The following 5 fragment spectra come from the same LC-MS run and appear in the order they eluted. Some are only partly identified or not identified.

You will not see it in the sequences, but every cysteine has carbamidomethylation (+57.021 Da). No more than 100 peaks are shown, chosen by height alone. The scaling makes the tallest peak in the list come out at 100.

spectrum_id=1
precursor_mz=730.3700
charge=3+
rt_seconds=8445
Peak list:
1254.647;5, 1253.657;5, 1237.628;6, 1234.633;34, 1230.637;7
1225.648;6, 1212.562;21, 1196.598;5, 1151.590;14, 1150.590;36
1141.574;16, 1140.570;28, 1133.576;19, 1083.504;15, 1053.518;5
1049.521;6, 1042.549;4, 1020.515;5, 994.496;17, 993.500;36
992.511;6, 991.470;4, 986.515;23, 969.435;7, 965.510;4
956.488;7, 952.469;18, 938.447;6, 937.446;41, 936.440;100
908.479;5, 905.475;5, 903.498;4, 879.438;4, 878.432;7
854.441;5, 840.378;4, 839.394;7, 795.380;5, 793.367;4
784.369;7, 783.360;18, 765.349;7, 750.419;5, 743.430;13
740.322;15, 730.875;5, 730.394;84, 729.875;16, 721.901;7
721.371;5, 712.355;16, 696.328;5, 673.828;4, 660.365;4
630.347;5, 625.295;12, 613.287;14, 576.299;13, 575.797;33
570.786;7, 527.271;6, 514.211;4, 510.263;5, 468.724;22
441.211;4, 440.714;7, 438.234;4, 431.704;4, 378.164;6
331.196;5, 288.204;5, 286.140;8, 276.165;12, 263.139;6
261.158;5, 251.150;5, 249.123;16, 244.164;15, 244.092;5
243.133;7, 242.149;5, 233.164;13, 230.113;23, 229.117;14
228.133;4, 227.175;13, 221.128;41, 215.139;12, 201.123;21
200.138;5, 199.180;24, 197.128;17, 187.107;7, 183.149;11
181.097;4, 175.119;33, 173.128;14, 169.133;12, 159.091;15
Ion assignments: y_1+ 175.119 | y_4+ 510.263 | y_5+ 625.295 | y_6+ 740.322 | y_7+ 839.394 | y_8+ 936.440 | y_8++ 468.724 | y_9+ 1049.521 | y_10+ 1196.598 | b_6+ 696.328 | b_7+ 783.360 | b_8++ 440.714 | b_9+ 993.500 | b_10+ 1140.570 | b_10++ 570.786 | b_11+ 1253.657 | b_7-H2O+ 765.349 | b_8-H2O++ 431.704 | a_9+ 965.510 | b_8++ M+1 441.211 | b_7+ M+1 784.369 | y_8+ M+1 937.446 | y_8+ M+2 938.447 | b_9+ M+1 994.496 | b_10+ M+1 1141.574
What it could be:
- RPTPQ[+0.9840]DSPIFLPVDDTSFR, probability 0.99
Modified residues: deamidation on Q5
Molecular formula: C98H149N25O32
Share of listed intensity explained: 32%
Bond coverage: 11 of 18
Protein: Fatty acid synthase (FASN, P49327)
Position in protein: 1405-1423
Neutral mass: 2188.088 Da

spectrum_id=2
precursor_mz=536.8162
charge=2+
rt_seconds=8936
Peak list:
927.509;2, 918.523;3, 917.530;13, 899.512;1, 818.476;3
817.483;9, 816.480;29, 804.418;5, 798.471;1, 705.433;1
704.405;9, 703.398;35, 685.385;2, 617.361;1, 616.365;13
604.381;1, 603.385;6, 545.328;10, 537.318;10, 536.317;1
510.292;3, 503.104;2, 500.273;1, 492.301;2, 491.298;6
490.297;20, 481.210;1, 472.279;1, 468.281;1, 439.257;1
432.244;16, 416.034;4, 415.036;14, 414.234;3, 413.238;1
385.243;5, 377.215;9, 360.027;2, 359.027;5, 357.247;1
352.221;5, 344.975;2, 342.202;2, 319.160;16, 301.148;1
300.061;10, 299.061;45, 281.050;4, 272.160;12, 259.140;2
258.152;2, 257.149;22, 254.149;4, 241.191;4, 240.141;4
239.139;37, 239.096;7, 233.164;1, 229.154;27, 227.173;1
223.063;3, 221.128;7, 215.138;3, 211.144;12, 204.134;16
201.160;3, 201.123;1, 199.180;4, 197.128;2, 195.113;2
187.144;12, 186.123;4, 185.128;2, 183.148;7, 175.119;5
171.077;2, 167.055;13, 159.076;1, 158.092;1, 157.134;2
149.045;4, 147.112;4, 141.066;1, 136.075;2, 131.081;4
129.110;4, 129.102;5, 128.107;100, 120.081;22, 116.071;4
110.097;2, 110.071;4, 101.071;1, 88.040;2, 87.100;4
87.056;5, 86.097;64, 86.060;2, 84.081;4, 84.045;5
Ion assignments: y_1+ 147.112 | y_2+ 204.134 | y_3+ 319.160 | y_4+ 432.244 | y_5+ 545.328 | y_6+ 616.365 | y_7+ 703.398 | y_8+ 816.480 | y_9+ 917.530 | b_2+ 257.149 | y_1-H2O+ 129.102 | y_2-H2O+ 186.123 | y_3-H2O+ 301.148 | y_4-H2O+ 414.234 | y_7-H2O+ 685.385 | y_8-H2O+ 798.471 | y_9-H2O+ 899.512 | b_2-H2O+ 239.139 | b_3-H2O+ 352.221 | b_4-H2O+ 439.257 | b_5-H2O+ 510.292 | a_1+ 128.107 | a_2+ 229.154 | SA-CO internal 131.081 | SA-H2O internal 141.066 | AL-CO internal 157.134 | SA internal 159.076 | AL internal 185.128 | TL-CO internal 187.144 | TL-H2O internal 197.128 | LL-CO internal 199.180 | LS internal 201.123 | TL internal 215.138 | LL internal 227.173 | LSA-H2O internal 254.149 | LSA internal 272.160 | LLD internal 342.202 | LSAL internal 385.243 | ALLD internal 413.238 | immonium K-NH3 84.081 | immonium L/I 86.097 | immonium D 88.040 | immonium L/I M+1 87.100 | a_1+ M+1 129.110 | b_2-H2O+ M+1 240.141 | b_2+ M+1 258.152 | y_7+ M+1 704.405 | y_8+ M+1 817.483
What it could be:
- [+42.0106]-LTLSALLDGK, probability 0.50
- [+42.0106]-LTLSALIDGK, probability 0.50
The I/L forms fit the peaks equally well.
Neutral mass: 1071.618 Da

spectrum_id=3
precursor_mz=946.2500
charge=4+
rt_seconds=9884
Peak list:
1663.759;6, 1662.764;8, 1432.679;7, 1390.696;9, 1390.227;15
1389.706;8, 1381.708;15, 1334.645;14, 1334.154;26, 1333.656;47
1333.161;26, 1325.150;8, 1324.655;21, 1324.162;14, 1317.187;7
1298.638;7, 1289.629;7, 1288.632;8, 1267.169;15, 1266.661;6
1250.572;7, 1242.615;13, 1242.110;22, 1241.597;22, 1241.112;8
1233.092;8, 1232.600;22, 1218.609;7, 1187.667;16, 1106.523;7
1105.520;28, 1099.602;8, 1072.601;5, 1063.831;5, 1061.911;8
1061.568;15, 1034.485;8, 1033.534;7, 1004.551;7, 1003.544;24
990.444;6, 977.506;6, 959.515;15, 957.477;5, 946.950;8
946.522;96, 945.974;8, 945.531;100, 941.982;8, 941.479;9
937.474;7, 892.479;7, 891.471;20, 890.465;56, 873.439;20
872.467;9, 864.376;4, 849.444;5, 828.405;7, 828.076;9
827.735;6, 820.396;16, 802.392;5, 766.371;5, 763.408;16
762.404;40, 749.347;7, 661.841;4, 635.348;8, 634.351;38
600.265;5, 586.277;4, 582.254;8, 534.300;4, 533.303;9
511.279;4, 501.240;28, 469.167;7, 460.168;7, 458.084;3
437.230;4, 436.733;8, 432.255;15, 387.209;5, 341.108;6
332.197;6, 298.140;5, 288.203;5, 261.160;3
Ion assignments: y_2+ 288.203 | y_4+ 432.255 | y_5+ 533.303 | y_6+ 634.351 | y_7+ 762.404 | y_8+ 890.465 | y_9+ 1003.544 | y_11+ 1187.667 | y_23++ 1266.661 | y_24++ 1317.187 | b_5+ 600.265 | b_22++ 1241.112 | b_22+++ 827.735 | b_24++ 1333.161 | b_25++ 1389.706 | y_8-H2O+ 872.467 | y_8-NH3+ 873.439 | y_8-H2O++ 436.733 | y_10-NH3+ 1099.602 | b_3-H2O+ 341.108 | b_4-H2O+ 469.167 | b_5-H2O+ 582.254 | b_7-H2O+ 766.371 | b_11-NH3+ 1232.600 | b_23-H2O++ 1288.632 | b_24-H2O++ 1324.162 | parent-H2O++++ 941.479 | y_6+ M+1 635.348 | y_7+ M+1 763.408 | b_22+++ M+1 828.076 | b_22+++ M+2 828.405 | y_8+ M+1 891.471 | y_8+ M+2 892.479 | y_9+ M+1 1004.551 | y_23++ M+1 1267.169 | b_24-H2O++ M+1 1324.655 | b_24-H2O++ M+2 1325.150 | b_24++ M+1 1333.656 | b_24++ M+2 1334.154 | b_24++ M+3 1334.645
What it could be:
- ENDQILAINHTPLDQNISHQQAIALLQQTTGSLR as its M+1 isotope, probability 0.80
Neutral mass: 3780.971 Da (M+1 peak)

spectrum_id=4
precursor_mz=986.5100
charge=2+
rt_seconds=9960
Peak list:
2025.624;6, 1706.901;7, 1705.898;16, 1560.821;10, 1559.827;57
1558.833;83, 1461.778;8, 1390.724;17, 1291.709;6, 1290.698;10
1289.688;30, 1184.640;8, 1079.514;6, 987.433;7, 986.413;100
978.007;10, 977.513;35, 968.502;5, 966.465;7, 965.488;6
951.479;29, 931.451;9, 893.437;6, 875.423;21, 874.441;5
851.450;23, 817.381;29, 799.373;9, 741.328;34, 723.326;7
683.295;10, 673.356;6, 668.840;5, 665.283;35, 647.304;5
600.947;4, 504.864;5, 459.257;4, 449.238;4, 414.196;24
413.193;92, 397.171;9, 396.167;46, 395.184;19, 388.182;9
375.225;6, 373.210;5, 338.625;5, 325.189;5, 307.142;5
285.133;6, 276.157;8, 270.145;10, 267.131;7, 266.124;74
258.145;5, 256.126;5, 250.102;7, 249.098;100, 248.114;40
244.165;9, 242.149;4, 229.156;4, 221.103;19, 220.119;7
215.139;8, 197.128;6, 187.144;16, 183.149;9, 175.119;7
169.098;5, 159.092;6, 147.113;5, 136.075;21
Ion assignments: y_1+ 147.113 | y_2+ 276.157 | y_3+ 375.225 | y_7+ 851.450 | y_8+ 966.465 | y_11+ 1289.688 | y_12+ 1390.724 | y_13+ 1461.778 | y_14+ 1558.833 | y_15+ 1705.898 | b_2+ 266.124 | b_3+ 413.193 | y_2-H2O+ 258.145 | b_2-H2O+ 248.114 | b_2-NH3+ 249.098 | b_3-H2O+ 395.184 | b_3-NH3+ 396.167 | b_8-H2O+ 874.441 | b_12-H2O++ 668.840 | parent-NH3++ 977.513 | PA internal 169.098 | PAT internal 270.145 | HF internal 285.133 | PLLDYA internal 673.356 | immonium Y 136.075 | b_2-NH3+ M+1 250.102 | b_2+ M+1 267.131 | b_3-NH3+ M+1 397.171 | b_3+ M+1 414.196 | parent-NH3++ M+1 978.007 | y_11+ M+1 1290.698 | y_11+ M+2 1291.709 | y_14+ M+1 1559.827 | y_14+ M+2 1560.821 | y_15+ M+1 1706.901
What it could be:
- QHFPATPLLDYALEVEK as its M+1 isotope, probability 0.90
Modified residues: none
Molecular formula: C92H139N21O27
Share of listed intensity explained: 63%
Bond coverage: 10 of 16
Protein: ATP-citrate synthase (ACLY, P53396)
Position in protein: 996-1012
Neutral mass: 1971.005 Da (M+1 peak)

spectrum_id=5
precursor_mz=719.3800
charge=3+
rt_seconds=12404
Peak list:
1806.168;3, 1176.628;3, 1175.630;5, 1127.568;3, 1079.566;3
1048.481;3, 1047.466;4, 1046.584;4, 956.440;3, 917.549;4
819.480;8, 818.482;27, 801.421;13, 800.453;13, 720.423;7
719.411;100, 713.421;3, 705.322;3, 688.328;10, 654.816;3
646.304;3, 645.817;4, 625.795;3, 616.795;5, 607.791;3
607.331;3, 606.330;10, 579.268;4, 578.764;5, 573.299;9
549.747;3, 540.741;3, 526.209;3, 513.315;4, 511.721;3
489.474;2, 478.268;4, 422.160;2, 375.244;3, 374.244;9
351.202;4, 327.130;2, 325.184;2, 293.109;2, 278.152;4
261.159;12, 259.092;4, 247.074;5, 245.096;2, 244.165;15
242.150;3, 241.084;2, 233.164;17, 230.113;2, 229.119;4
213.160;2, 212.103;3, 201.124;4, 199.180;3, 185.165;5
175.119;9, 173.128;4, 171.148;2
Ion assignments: y_2+ 278.152 | y_4+ 478.268 | y_5+ 606.330 | y_7+ 818.482 | y_8+ 917.549 | y_9+ 1046.584 | y_10+ 1175.630 | b_2+ 261.159 | b_3+ 374.244 | y_6-H2O++ 351.202 | a_2+ 233.164 | b_3+ M+1 375.244 | y_5+ M+1 607.331 | y_7+ M+1 819.480 | y_10+ M+1 1176.628
What it could be:
- FILVEN[+0.9840]TYEEVVLQTVMK, probability 0.75
- FILVENTYEEVVLQTVMK as its M+1 isotope, probability 0.20
The extra dalton could be deamidation or an isotope peak.
Protein: Protein Niban 2 (NIBAN2, Q96TA1)
Position in protein: 530-547
Neutral mass: 2155.118 Da

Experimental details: The analysed material came from Homo sapiens. The sample: material: cultured cells; medium: RPMI 1640 with 10% fetal calf serum. Enzyme: trypsin. The peptide ions were fragmented by HCD.